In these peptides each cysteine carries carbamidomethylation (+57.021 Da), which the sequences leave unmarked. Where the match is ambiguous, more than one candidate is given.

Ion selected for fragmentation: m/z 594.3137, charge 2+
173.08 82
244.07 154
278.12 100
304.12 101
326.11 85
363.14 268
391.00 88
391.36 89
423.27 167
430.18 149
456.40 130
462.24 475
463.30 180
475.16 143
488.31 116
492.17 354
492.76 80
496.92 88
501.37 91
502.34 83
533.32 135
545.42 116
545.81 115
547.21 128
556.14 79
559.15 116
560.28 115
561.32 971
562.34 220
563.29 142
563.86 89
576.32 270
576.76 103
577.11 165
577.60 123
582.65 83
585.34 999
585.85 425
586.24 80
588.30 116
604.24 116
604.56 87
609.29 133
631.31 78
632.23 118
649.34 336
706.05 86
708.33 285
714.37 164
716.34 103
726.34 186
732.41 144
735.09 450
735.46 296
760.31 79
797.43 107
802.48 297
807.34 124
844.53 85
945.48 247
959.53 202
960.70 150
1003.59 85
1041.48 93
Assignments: y2 = 304.12, y3 = 391.36, y8^2 = 423.27, b5 = 456.40, y4 = 462.24, y4 iso1 = 463.30, y5 = 533.32, parent-H2O^2 = 585.34, y6 = 604.24, b8-H2O = 708.33, y7-H2O = 714.37, b8 = 726.34, y7 = 732.41, b9 = 797.43, y10 = 1003.59
Candidates:
1) ALASLQAAASER, probability 0.85
2) VSGAFHTPLMK, probability 0.10
PTMs: none
Precursor error: -14.9 ppm
Share of listed intensity explained: 29%

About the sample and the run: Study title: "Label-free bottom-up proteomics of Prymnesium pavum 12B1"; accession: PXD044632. Derived from Prymnesium parvum. Sample details: strain: 12B1; material: lyophilized cell pellet; extract: tryptic peptides (urea/SDS lysate). Enzyme used for proteolysis: trypsin. Recorded with CID fragmentation (instrument: Orbitrap Fusion). Low-resolution MS/MS; allow 0.5 m/z on fragment masses.